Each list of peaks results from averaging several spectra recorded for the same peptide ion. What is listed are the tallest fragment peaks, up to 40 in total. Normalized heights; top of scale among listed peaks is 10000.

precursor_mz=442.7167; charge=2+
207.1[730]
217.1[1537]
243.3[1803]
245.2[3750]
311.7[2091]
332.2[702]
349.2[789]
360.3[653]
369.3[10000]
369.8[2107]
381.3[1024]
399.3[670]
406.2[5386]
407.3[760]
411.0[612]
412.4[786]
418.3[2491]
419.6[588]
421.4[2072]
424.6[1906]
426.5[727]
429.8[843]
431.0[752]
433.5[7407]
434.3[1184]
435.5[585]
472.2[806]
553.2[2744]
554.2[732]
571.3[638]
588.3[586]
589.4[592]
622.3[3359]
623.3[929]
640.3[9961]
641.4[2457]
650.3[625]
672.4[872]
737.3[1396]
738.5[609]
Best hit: FPSFGSSR - high, 99%
Modified residues: none
Formula: C40H57N11O12
Calculated mass: 883.4188 Da
Cleavages seen: 5 of 7
Species: Schizosaccharomyces pombe
Order not fixed by the main ion series: S6-R8
Interpreted peaks:
m/z 217.1: a(2)
m/z 245.2: b(2)
m/z 311.7: y(6)-H2O++
m/z 349.2: y(3)
m/z 369.3: y(7)++
m/z 406.2: y(4)
m/z 407.3: y(4) 13C
m/z 433.5: prec-H2O++
m/z 553.2: y(5)
m/z 554.2: y(5) 13C
m/z 640.3: y(6)
m/z 641.4: y(6) 13C
m/z 737.3: y(7)

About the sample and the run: The analysed material came from Schizosaccharomyces pombe. Fragmentation mode: CID. Fragment masses are of low resolution, good to about 0.5 m/z.